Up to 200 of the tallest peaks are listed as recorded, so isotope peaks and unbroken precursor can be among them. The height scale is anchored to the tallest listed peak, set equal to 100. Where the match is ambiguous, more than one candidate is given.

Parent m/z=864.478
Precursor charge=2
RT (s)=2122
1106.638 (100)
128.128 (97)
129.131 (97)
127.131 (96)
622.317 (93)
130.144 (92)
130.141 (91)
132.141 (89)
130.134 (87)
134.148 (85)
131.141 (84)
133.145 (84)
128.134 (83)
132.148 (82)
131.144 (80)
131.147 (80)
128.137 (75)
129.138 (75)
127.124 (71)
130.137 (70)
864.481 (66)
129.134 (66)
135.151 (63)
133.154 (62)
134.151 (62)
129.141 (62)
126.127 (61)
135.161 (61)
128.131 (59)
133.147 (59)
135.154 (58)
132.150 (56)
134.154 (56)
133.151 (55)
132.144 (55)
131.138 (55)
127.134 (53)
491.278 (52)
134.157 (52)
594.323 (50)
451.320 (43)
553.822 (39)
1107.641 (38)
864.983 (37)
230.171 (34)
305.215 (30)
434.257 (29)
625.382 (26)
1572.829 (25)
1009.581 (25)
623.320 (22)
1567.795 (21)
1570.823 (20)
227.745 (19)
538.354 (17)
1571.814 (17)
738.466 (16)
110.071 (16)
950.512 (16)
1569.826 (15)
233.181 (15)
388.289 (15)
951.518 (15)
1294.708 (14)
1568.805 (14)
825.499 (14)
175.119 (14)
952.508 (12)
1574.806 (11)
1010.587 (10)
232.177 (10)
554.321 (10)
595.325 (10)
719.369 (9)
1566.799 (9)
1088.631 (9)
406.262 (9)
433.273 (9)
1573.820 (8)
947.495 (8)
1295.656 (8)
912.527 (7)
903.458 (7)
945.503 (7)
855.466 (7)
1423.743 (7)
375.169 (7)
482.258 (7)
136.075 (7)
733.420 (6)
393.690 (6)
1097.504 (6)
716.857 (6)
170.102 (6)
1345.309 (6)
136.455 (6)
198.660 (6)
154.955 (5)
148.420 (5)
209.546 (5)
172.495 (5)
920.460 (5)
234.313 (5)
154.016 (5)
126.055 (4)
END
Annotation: 451.320 = y1, 538.354 = y2, 625.382 = y3, 738.466 = y4, 825.499 = y5, 912.527 = y6, 1009.581 = y7, 1106.638 = y8, 553.822 = y8++, 1294.708 = y10, 434.257 = b1, 491.278 = b2, 622.317 = b3, 719.369 = b4, 903.458 = b6, 1088.631 = y8-H2O, 406.262 = a1, 594.323 = a3, 855.466 = precursor-H2O++, 864.481 = precursor++, 482.258 = internal-PPSSL, 305.215 = intact tag, 126.127 = reporter, 127.124 = reporter, 127.131 = reporter, 127.134 = reporter, 128.128 = reporter, 128.131 = reporter, 128.134 = reporter, 128.137 = reporter, 129.131 = reporter, 129.134 = reporter, 129.138 = reporter, 129.141 = reporter, 130.134 = reporter, 130.137 = reporter, 130.141 = reporter, 130.144 = reporter, 131.138 = reporter, 131.141 = reporter, 131.144 = reporter, 131.147 = reporter, 132.141 = reporter, 132.144 = reporter, 132.148 = reporter, 132.150 = reporter, 133.145 = reporter, 133.147 = reporter, 133.151 = reporter, 133.154 = reporter, 134.148 = reporter, 134.151 = reporter, 134.154 = reporter, 134.157 = reporter, 135.151 = reporter, 135.154 = reporter, 135.161 = reporter, 554.321 = y8++ iso1, 595.325 = a3 iso1, 623.320 = b3 iso1, 864.983 = precursor++ iso1, 1010.587 = y7 iso1, 1107.641 = y8 iso1
First choice: [TMTpro]-EGMPPSSLSSK[TMTpro], 0.99
Monoisotopic mass: 1726.9421 Da
Intensity explained: 88%
Protein match: RAB11-binding protein RELCH (RELCH, Q9P260)
Species: Homo sapiens
Measured neutral mass: 1726.941 Da
Residues the ladder does not order: none

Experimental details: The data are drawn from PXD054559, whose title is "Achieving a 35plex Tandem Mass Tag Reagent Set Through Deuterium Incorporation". Organism of origin: Homo sapiens. Sample conditions: material: cells. Proteolysis: trypsin. Fragmentation = HCD.